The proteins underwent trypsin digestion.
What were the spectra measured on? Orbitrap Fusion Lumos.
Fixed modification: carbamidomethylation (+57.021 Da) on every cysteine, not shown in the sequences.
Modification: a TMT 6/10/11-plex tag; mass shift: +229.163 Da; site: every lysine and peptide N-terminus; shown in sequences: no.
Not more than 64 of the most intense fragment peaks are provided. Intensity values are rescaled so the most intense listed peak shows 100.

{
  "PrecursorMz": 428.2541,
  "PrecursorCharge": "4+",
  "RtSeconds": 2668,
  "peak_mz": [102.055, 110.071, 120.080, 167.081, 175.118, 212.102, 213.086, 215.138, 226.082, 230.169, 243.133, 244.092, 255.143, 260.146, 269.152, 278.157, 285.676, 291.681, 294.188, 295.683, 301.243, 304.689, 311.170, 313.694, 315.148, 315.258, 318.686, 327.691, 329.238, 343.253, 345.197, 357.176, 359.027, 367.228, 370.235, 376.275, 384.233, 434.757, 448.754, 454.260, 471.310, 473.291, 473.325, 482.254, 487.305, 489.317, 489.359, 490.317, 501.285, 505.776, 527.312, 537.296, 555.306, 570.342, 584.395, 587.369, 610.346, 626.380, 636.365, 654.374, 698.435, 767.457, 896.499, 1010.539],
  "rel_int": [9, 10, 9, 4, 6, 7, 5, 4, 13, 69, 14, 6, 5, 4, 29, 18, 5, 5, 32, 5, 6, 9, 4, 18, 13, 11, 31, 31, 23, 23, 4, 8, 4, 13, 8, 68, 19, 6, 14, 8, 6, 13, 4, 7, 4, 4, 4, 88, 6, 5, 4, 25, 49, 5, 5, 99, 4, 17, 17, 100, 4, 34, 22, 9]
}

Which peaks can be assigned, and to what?
376.275 y(1), 490.317 y(2), 587.369 y(3), 294.188 y(3)++, 367.228 b(1), 454.260 b(2), 555.306 b(3), 278.157 b(3)++, 654.374 b(4), 327.691 b(4)++, 767.457 b(5), 384.233 b(5)++, 896.499 b(6), 448.754 b(6)++, 1010.539 b(7), 505.776 b(7)++, 473.291 y(2)-NH3, 570.342 y(3)-NH3, 285.676 y(3)-NH3++, 537.296 b(3)-H2O, 269.152 b(3)-H2O++, 636.365 b(4)-H2O, 318.686 b(4)-H2O++, 527.312 a(3), 626.380 a(4), 212.102 internal PN, 215.138 internal LE-CO, 226.082 internal EN-H2O, 243.133 internal LE, 244.092 internal EN, 357.176 internal LEN, 102.055 immonium E, 110.071 immonium H, 230.169 tag ion

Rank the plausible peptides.
#1 HSTVLENLPNK	0.99

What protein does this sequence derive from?
Serotransferrin (TF, A0ABI7XZV6), residues 231 to 241.